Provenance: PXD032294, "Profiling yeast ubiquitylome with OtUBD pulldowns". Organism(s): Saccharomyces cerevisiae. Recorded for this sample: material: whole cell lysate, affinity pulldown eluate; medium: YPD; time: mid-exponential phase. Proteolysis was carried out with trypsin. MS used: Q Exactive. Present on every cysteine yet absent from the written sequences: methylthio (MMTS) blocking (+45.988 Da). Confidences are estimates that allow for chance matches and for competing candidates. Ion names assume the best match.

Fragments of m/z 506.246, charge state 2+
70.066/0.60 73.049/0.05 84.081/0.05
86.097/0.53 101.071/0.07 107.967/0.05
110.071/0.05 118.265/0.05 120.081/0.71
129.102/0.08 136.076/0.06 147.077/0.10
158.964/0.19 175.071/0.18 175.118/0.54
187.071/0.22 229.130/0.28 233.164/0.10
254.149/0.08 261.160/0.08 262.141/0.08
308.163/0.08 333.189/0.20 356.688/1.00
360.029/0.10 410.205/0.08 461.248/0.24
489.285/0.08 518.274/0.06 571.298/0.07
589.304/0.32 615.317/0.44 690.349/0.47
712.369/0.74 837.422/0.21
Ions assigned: y1 +R (175.118), y3 +GT (333.189), y4 +Q (461.248), y5 +Q (589.304), y6 +T (690.349), y7 +F (837.422), b2 +SS (175.071), y5-H2O (571.298), y7-H2O++ (410.205), a2 (147.077), immonium Q (101.071), immonium F (120.081)
Proposed sequence: SSFTQQGTR
Confidence: confident, 99%
Modifications: none
Intensity explained: 39%
Cleavages seen: 6 of 8
Protein's organism: Saccharomyces cerevisiae
Observed mass: 1010.477 Da
Order not fixed by the main ion series: G7-T8